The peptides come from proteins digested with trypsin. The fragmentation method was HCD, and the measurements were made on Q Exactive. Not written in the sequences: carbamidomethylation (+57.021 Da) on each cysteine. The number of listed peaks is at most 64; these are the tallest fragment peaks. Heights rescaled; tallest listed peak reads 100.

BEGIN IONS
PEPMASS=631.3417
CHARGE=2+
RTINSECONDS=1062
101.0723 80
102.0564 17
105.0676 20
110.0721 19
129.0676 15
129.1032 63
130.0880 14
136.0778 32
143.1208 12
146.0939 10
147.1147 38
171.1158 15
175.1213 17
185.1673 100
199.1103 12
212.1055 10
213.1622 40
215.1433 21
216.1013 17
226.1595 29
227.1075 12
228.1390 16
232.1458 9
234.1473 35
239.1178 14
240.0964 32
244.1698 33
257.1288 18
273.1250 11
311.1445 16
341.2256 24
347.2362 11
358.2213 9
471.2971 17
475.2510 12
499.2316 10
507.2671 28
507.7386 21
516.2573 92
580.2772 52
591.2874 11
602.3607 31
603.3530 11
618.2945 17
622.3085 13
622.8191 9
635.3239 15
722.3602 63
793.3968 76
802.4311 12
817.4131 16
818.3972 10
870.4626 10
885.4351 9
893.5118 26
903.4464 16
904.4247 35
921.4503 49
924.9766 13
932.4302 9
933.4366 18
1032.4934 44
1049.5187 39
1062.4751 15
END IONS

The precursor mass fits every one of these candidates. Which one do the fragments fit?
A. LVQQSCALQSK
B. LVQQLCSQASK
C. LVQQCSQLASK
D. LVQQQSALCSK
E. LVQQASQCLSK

Pick E, LVQQASQCLSK. Matched b and y ion counts: 6 for A, 6 for B, 6 for C, 7 for D and 9 for E.

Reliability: almost certain
Peak labels: 147.11 -> y1, 234.15 -> y2, 347.24 -> y3, 507.27 -> y4, 635.32 -> y5, 722.36 -> y6, 793.40 -> y7, 921.45 -> y8, 1049.52 -> y9, 213.16 -> b2, 341.23 -> b3, 129.10 -> y1-H2O, 130.09 -> y1-NH3, 618.29 -> y5-NH3, 903.45 -> y8-H2O, 904.42 -> y8-NH3, 1032.49 -> y9-NH3, 516.26 -> y9-H2O 2+, 185.17 -> a2, 622.82 -> prec-NH3 2+, 216.10 -> internal SQ, 228.14 -> internal VQ, 257.13 -> internal QQ, 101.07 -> immonium Q